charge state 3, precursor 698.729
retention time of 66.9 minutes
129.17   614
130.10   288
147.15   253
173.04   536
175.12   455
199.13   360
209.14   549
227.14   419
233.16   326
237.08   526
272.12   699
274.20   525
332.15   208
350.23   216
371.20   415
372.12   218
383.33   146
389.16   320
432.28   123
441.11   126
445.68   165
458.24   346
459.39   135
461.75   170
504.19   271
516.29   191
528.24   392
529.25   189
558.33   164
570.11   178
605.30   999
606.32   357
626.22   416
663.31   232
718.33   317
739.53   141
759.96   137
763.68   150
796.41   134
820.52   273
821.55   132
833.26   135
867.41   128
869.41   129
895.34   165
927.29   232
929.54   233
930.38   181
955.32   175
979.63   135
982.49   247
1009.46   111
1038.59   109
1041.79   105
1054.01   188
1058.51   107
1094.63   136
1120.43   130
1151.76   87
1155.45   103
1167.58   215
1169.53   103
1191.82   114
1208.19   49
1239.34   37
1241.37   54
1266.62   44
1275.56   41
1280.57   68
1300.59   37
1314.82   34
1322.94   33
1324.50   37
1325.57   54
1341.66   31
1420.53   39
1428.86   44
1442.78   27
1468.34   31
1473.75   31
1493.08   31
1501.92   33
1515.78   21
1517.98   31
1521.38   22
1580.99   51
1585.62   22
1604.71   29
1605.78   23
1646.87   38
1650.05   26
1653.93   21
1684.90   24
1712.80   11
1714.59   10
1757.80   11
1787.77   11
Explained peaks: 147.15 is y1, 458.24 is y4, 626.22 is y6, 739.53 is y7, 982.49 is y9, 371.20 is y10+++, 1167.58 is y11, 1280.57 is y12, 929.54 is y17++, 237.08 is b2, 350.23 is b3, 927.29 is b8, 129.17 is y1-H2O, 332.15 is b3-H2O, 796.41 is b7-H2O, 1094.63 is b10-H2O, 605.30 is b11-H2O++, 209.14 is a2, 867.41 is y8 or b16++, 459.39 is y4 M+1
Proposed sequence: HVLVMSFIGKDQLPAPTLK (70%) / HVLVMSFIGKDQIPAPTLK (25%)

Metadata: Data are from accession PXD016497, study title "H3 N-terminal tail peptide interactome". Organism(s): Xenopus laevis. The sample: material: egg extract; extract: biotinylated H3.3 N-terminal tail peptide pull-down, streptavidin beads. Digestion: trypsin. Run on Orbitrap Fusion, fragmented with HCD. Expect fragment mass errors of up to 0.5 m/z.